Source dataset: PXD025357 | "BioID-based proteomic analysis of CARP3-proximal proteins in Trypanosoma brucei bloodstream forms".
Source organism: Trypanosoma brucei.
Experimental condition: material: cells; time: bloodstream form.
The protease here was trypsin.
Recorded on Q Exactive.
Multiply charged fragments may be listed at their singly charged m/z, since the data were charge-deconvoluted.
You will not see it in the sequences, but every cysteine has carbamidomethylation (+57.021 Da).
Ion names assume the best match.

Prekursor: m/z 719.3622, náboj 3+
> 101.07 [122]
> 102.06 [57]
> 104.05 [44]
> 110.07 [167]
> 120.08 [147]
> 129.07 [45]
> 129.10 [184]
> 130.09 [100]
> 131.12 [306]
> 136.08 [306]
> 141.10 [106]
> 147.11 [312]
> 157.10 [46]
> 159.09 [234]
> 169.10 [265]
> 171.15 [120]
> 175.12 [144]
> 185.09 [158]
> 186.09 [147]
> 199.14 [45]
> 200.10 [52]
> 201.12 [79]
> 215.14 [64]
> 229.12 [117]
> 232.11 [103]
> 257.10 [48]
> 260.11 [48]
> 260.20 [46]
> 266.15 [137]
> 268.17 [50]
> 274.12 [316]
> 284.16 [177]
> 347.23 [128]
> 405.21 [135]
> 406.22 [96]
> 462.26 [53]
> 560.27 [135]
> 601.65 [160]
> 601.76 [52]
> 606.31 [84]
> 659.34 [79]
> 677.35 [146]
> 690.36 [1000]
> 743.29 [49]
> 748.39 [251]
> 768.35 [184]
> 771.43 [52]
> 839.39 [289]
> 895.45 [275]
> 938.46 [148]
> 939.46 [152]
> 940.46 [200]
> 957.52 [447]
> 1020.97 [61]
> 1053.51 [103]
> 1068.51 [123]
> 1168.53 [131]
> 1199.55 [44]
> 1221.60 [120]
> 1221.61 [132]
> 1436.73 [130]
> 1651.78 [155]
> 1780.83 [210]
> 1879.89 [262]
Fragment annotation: 690.36 y6; 957.52 y9; 136.08 imm. Y; 110.07 imm. H; 186.09 b2; 175.12 y1; 266.15 PAP internal; 1068.51 b11; 101.07 imm. Q; 771.43 y7-H2O; 268.17 PAV internal; 1199.55 b12; 104.05 imm. M
Assignment: GQAYLGGHVNAMPAVPAPSYR
Posterior probability: 0.90
Molecular formula: C96H146N28O27S; Calculated monoisotopic mass: 2155.0633 Da; Share of listed intensity explained: 28%; Protein match: G5-interacting protein (Tb11.01.6200, Q381X8); Order not shown by the fragments: G1-Q2, A3-A11, P13-V15, P16-Y20